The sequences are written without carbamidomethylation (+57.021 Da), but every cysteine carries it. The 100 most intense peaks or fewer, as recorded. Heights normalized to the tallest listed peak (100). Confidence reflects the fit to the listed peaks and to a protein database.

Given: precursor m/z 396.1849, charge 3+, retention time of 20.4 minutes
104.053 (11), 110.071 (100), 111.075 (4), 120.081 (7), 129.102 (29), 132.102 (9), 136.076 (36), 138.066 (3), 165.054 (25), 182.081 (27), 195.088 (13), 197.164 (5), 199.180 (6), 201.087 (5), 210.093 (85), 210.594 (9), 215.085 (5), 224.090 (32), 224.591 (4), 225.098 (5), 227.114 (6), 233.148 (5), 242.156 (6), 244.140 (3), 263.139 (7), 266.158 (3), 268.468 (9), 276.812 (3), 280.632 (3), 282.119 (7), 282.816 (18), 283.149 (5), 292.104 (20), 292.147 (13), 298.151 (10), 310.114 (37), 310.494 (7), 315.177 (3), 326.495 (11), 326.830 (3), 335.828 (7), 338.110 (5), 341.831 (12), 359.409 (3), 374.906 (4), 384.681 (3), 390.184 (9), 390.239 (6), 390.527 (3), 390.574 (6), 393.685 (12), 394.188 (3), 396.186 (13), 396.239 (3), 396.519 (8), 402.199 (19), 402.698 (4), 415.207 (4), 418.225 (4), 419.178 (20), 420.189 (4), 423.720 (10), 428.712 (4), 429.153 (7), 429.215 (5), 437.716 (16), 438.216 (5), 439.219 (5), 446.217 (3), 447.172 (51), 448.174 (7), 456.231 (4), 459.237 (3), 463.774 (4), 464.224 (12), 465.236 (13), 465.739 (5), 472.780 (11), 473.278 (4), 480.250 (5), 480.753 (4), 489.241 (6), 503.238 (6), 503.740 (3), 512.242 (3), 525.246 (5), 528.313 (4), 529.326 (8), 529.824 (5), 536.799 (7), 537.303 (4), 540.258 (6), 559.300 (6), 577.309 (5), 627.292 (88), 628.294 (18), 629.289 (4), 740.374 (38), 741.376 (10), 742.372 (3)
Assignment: HGDHLSRAMY, probability 0.99
Elemental formula: C50H75N17O15S
Precursor error: -1.7 ppm
Matched intensity: 57%
Bonds covered: 9 of 9
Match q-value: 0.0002
Protein match: Double-stranded RNA-specific editase 1 (ADARB1, P78563)
Protein positions: 592-601
Organism: Homo sapiens
Observed mass: 1185.533 Da
Residues whose order the peaks leave open: none
Assigned peaks: y(1)+ at 182.081; y(4)+ at 540.258; y(5)+ at 627.292; y(6)+ at 740.374; y(7)++ at 439.219; y(9)++ at 525.246; b(2)+ at 195.088; b(3)+ at 310.114; b(4)+ at 447.172; b(4)++ at 224.090; b(5)++ at 280.632; b(7)++ at 402.199; b(8)++ at 437.716; b(9)++ at 503.238; b(3)-H2O+ at 292.104; b(4)-H2O++ at 215.085; b(7)-NH3++ at 393.685; b(8)-H2O++ at 428.712; a(3)+ at 282.119; a(4)+ at 419.178; parent-H2O+++ at 390.184; parent+++ at 396.186; internal SR at 244.140; internal SRA at 315.177; internal SRAM at 446.217; Imm-M at 104.053; Imm-H at 110.071; Imm-Y at 136.076; Imm-H iso1 at 111.075; b(4)++ iso1 at 224.591; b(7)-NH3++ iso1 at 394.188; parent+++ iso1 at 396.519; b(7)++ iso1 at 402.698; b(8)++ iso1 at 438.216; b(4)+ iso1 at 448.174; b(9)++ iso1 at 503.740; y(5)+ iso1 at 628.294; y(6)+ iso1 at 741.376

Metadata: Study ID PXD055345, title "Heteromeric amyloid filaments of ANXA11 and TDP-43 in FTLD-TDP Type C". The sample was taken from Homo sapiens. Proteins were subjected to digestion with chymotrypsin. How were the spectra acquired? On Q Exactive Plus, using HCD.